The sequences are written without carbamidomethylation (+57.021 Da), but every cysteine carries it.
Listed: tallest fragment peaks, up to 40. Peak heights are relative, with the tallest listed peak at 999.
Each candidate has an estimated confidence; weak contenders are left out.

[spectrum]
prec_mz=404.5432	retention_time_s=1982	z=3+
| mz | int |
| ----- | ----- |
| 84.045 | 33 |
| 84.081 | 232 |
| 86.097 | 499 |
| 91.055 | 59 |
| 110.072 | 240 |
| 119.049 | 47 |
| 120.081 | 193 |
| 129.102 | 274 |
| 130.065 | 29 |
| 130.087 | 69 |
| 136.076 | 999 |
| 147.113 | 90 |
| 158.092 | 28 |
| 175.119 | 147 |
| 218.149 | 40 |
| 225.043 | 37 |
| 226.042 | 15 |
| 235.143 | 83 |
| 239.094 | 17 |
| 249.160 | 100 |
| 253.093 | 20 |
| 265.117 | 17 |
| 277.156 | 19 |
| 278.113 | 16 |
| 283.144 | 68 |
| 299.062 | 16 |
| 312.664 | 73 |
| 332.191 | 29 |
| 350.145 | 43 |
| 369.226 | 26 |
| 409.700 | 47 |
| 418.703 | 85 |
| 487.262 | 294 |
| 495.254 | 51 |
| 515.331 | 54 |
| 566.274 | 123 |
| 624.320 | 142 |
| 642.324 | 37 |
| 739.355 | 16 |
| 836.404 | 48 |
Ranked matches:
1. IYVPDHPTNR, 99%
Chemical formula: C54H82N16O16
Error: -1.4 ppm
Matched intensity: 63%
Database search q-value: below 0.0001
Assigned peaks:
m/z 175.119: y1 +R
m/z 487.262: y4 +PTN
m/z 624.320: y5 +H
m/z 312.664: y5++
m/z 739.355: y6 +D
m/z 836.404: y7 +P
m/z 418.703: y7++
m/z 277.156: b2 +IY
m/z 158.092: y1-NH3
m/z 409.700: y7-H2O++
m/z 249.160: a2
m/z 253.093: int. DH
m/z 350.145: int. PDH
m/z 86.097: imm(L/I)
m/z 110.072: imm(H)
m/z 136.076: imm(Y)

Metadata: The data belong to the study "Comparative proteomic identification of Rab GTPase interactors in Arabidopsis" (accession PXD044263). Source organism: Arabidopsis thaliana. The sample: strain: Col-0; material: roots; treatment: naphthyl acetic acid; dose: 5 µM; time: 3 days after treatment (17 days growth); medium: 0.3x Murashige and Skoog, 1% sucrose, liquid; extract: anti-GFP co-immunoprecipitation of crosslinked microsomes. Digestion of the proteins employed trypsin. Data were collected on Q Exactive.